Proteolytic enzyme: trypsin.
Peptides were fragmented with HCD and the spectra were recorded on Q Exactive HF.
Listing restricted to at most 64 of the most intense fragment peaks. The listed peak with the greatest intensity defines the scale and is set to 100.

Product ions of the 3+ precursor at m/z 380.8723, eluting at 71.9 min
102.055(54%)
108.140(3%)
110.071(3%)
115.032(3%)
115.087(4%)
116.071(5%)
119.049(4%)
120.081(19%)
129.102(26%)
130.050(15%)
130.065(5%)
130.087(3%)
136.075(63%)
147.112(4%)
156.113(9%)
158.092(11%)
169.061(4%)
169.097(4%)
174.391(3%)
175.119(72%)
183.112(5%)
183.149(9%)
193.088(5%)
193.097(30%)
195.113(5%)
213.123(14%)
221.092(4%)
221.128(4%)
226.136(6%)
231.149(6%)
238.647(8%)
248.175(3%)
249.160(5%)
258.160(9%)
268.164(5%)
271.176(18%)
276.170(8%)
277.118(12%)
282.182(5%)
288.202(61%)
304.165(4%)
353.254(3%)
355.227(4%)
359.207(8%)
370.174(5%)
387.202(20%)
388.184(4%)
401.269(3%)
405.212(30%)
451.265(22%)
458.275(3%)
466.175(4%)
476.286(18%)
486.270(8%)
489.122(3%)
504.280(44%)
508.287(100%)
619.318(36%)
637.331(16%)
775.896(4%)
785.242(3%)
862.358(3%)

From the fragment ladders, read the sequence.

Converting the precursor at m/z 380.8723 (3+) to neutral mass gives 1139.595 Da.

With water plus a proton (19.018) as the starting point, the y ladder from the C-terminus reads:
y1 175.119: +156.101 = R
y2 288.202: +113.083 = L/I
y3 451.265: +163.063 = Y
y4 508.287: +57.022 = G
y5 637.331: +129.044 = E
Final y -> MH+: 503.27 = a stretch that the mass alone does not identify

From the N-terminus, the b series, with one proton (1.007) as its origin:
b2 276.170: +275.163 = a gap that could be F + K
b3 405.212: +129.042 = E
b4 504.280: +99.068 = V

From these steps alone: {275.163}EVEGYLR. Each L may be isoleucine.

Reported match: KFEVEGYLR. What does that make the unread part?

Gap 275.163 -> KF (275.163)
The whole peptide comes to 1139.598 Da, against 1139.595 measured.

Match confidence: 0.99
Explained peaks: 102.055 is imm. E, 120.081 is imm. F, 136.075 is imm. Y, 158.092 is y1-NH3, 175.119 is y1, 193.097 is GY-CO internal, 221.092 is GY internal, 226.136 is y3++, 248.175 is a2, 258.160 is b2-H2O, 271.176 is y2-NH3, 276.170 is b2, 277.118 is FE internal, 288.202 is y2, 387.202 is b3-H2O, 388.184 is b3-NH3, 405.212 is b3, 451.265 is y3, 476.286 is a4, 486.270 is b4-H2O, 504.280 is b4, 508.287 is y4, 619.318 is y5-H2O, 637.331 is y5